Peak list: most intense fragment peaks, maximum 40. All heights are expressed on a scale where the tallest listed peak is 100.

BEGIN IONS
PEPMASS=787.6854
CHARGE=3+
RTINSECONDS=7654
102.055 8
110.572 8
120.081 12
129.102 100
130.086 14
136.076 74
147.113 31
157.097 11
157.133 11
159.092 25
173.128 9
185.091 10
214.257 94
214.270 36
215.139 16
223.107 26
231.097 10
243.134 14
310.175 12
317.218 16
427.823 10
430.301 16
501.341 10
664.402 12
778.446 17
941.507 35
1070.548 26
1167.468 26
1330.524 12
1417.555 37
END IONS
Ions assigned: immonium E (102.055); y1-18 (129.102); y1-17 (130.086); immonium Y (136.076); y1 (147.113); immonium W (159.092); a2 (215.139); TE internal (231.097); b2 (243.134); y3 (317.218); y4 (430.301); y5 (501.341); y6 (664.402); y7 (778.446); y8 (941.507); y9 (1070.548)
Peptide: IEGNC[+57.0215]DEWGTEEYNYALGLK
Conf.: strong, 90%
Modified residues: carbamidomethylation on C5 | Molecular formula: C103H149N25O37S | Theoretical neutral mass: 2360.0267 Da | Precursor mass error: +3.2 ppm | Share of listed intensity explained: 57% | Bond coverage: 9 of 19 | From protein: Peptidoglycan-associated lipoprotein (pal, B9L7Z3) | Protein positions: 125-144 | Order taken from the database: I1-E2, G3-E11, G18-L19

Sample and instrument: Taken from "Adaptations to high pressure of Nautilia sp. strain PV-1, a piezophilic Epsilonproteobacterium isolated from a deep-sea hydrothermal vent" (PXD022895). This one is from Nautilia sp. PV-1. Recorded for this sample: strain: PV-1; material: cells; genome: NZ_CP026530. The sample was digested using trypsin. Source instrument: Q Exactive HF.